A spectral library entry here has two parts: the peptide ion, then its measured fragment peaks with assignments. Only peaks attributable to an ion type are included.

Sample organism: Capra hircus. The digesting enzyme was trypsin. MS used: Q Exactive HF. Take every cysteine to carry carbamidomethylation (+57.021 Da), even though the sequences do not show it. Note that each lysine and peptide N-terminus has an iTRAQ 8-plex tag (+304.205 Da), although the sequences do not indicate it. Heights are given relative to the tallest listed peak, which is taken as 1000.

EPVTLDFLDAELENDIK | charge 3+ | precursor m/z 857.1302
159.0764  53 "DA-CO internal"
169.1338  53 "PV-CO internal"
187.0716  78 "DA internal"
187.1454  40 "TL-CO internal"
197.1291  100 "PV internal"
201.0868  53 "AE internal"
201.1239  57 "VT internal"
215.1397  97 "TL internal"
229.1171  104 "LD internal"
233.1659  64 "FL-CO internal"
235.1081  84 "DF-CO internal"
261.1600  51 "FL internal"
263.1025  65 "DF internal"
280.1669  51 "PVT-H2O internal"
298.1772  40 "PVT internal"
330.1664  149 "TLD internal"
376.1867  74 "LDF internal"
434.2511  1000 "b1"
451.3145  435 "y1"
491.2108  43 "DFLD internal"
526.2891  163 "PVTLD internal"
564.4003  155 "y2"
602.3765  58 "a3"
630.3719  255 "b3"
673.3553  41 "PVTLDF internal"
679.4261  72 "y3"
713.4097  127 "b4-H2O"
731.4254  182 "b4"
793.4661  109 "y4"
844.5106  53 "b5"
922.5114  98 "y5"
959.5294  486 "b6"
1035.6068  42 "y6"
1106.5999  151 "b7"
Match probability: 99%

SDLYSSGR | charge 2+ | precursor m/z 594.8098
112.0869  169 "imm R-NH3"
136.0757  487 "imm Y"
158.0927  310 "y1-NH3"
175.1191  408 "y1"
215.1139  197 "y2-NH3"
232.1401  104 "y2"
249.1599  52 "LY-CO internal"
251.1033  54 "YS internal"
277.1546  48 "LY internal"
302.1461  145 "y3-NH3"
305.2098  55 "cleaved tag"
319.1725  123 "y3"
389.1786  127 "y4-NH3"
392.2411  111 "b1"
406.2052  204 "y4"
489.2552  59 "b2-H2O"
507.2674  673 "b2"
552.2383  76 "y5-NH3"
569.2665  200 "y5"
585.8061  77 "p-H2O++"
592.3549  48 "a3"
620.3523  307 "b3"
664.3406  78 "y6-H2O"
665.3272  44 "y6-NH3"
682.3516  1000 "y6"
755.4226  66 "a4"
780.3541  49 "y7-NH3"
783.4169  107 "b4"
797.3787  179 "y7"
852.4387  55 "b5-H2O"
Match probability: 99%

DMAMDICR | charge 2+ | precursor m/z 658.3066
104.0530  193 "imm M"
112.0870  104 "imm R-NH3"
133.0431  181 "imm C(cam)"
158.0928  132 "y1-NH3"
175.1191  672 "y1"
203.0856  75 "MA internal"
219.0799  59 "MD-CO internal"
247.0758  154 "MD internal"
274.1236  87 "IC internal"
305.2097  55 "cleaved tag"
318.1194  601 "y2-NH3"
335.1504  148 "y2"
360.1610  45 "MDI internal"
420.2355  824 "b1"
431.2056  126 "y3-NH3"
448.2340  1000 "y3"
449.1545  132 "MAMD internal"
523.2846  62 "a2"
546.2353  81 "y4-NH3"
551.2780  231 "b2"
563.2593  110 "y4"
594.3184  72 "a3"
622.3137  330 "b3"
677.2676  49 "y5-NH3"
694.3009  115 "y5"
753.3553  106 "b4"
765.3384  227 "y6"
868.3829  556 "b5"
896.3786  706 "y7"
Match probability: 99%

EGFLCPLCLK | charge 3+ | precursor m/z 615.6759
133.0432  979 "imm C(cam)"
434.2496  397 "b1"
451.3122  685 "y1"
491.2717  484 "b2"
564.3977  421 "y2"
610.3467  472 "a3"
638.3391  1000 "b3"
724.4297  328 "y3"
751.4216  566 "b4"
883.4579  146 "a5"
911.4553  255 "b5"
934.5663  113 "y5"
Match probability: 99%

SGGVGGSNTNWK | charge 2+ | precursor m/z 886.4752
159.0917  426 "imm W"
305.2109  375 "cleaved tag"
392.2406  895 "b1"
449.2600  279 "b2"
451.3149  1000 "y1"
506.2803  868 "b3"
577.3589  543 "a4"
605.3509  743 "b4"
637.3880  563 "y2"
662.3768  450 "b5"
719.3915  362 "b6"
751.4336  446 "y3"
806.4329  333 "b7"
920.4678  449 "b8"
1135.5673  614 "b10"
1167.5972  434 "y8"
Match probability: 99%